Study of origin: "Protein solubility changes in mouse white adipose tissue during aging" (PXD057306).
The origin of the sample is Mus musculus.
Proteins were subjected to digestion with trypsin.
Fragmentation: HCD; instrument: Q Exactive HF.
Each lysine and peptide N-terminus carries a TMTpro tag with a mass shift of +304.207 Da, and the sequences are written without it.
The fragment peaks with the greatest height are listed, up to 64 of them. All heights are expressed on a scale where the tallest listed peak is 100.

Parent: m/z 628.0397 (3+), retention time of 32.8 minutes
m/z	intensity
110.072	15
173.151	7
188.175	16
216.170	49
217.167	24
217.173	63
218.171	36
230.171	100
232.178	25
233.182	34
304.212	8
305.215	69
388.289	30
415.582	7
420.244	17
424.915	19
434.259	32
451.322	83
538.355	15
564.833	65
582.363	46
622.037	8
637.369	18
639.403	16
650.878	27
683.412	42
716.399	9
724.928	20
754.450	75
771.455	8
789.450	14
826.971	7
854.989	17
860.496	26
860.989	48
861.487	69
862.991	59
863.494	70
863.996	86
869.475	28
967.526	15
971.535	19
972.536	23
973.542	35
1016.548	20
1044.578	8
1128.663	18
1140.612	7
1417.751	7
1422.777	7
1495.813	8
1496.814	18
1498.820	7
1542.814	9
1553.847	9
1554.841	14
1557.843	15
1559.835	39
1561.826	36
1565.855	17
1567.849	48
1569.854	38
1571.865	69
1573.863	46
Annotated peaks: 305.215 -> whole tag | 434.259 -> b1 | 451.322 -> y1 | 564.833 -> b4^2 | 582.363 -> y2 | 622.037 -> precursor-18^3 | 650.878 -> b6^2 | 683.412 -> y3 | 716.399 -> b7^2 | 724.928 -> y7^2 | 754.450 -> y4 | 869.475 -> y5 | 1016.548 -> y6 | 1128.663 -> b4
Putative peptide: EKFDATMK
Confidence: 99%
Modifications: only the fixed ones; Molecular formula: C66[13C]21H143N13[15N]6O23S; Error: +6.4 ppm; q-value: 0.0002; Source protein: Carnitine O-palmitoyltransferase 2, mitochondrial (Cpt2, P52825); Location: 432-439; Precursor neutral mass: 1881.097 Da; Residues whose order the peaks leave open: none